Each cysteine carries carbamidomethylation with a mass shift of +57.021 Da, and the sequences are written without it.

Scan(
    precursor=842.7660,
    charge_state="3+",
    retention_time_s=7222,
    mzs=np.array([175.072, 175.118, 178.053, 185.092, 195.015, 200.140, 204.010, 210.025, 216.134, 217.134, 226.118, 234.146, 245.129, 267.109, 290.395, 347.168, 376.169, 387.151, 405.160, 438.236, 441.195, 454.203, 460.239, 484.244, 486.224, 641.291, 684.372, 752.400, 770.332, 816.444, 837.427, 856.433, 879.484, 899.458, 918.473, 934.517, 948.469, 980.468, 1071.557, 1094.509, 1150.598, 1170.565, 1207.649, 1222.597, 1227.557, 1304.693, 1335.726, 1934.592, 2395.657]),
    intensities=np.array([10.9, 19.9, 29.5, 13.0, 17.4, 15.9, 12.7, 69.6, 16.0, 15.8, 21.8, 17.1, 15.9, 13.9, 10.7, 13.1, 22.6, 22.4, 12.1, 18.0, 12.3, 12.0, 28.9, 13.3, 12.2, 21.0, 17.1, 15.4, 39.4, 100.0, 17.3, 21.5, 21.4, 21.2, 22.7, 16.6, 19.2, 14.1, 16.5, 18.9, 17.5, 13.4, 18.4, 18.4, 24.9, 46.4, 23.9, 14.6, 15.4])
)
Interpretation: DSTTVHEPINKPFMLPSLADVSK
Posterior probability: 0.90
Modifications: none
Molecular formula: C112H180N28O36S
Calculated mass: 2525.2836 Da
Share of listed intensity explained: 40%
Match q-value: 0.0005
From protein: Glutamyl-tRNA(Gln) amidotransferase subunit A, mitochondrial (QRSL1, Q9H0R6)
Residues: 254-276
Organism: Homo sapiens
Neutral mass: 2525.276 Da
Order taken from the database: D1-T4, V5-H6, P8-I9, F13-L15, P16-V21, S22-K23
Annotated peaks: a2 at 175.072, y2-H2O at 216.134, y2 at 234.146, internal PFM at 376.169, b4-H2O at 387.151, b4 at 405.160, internal PSLAD at 484.244, b5-H2O at 486.224, b6 at 641.291, b7 at 770.332, y8 at 816.444, y17-H2O++ at 934.517, b9 at 980.468, b10 at 1094.509, y11 at 1207.649, b11 at 1222.597, y12 at 1304.693

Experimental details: Species in the dataset: Homo sapiens and Mus musculus. Proteolysis was carried out with trypsin. Run on Q Exactive.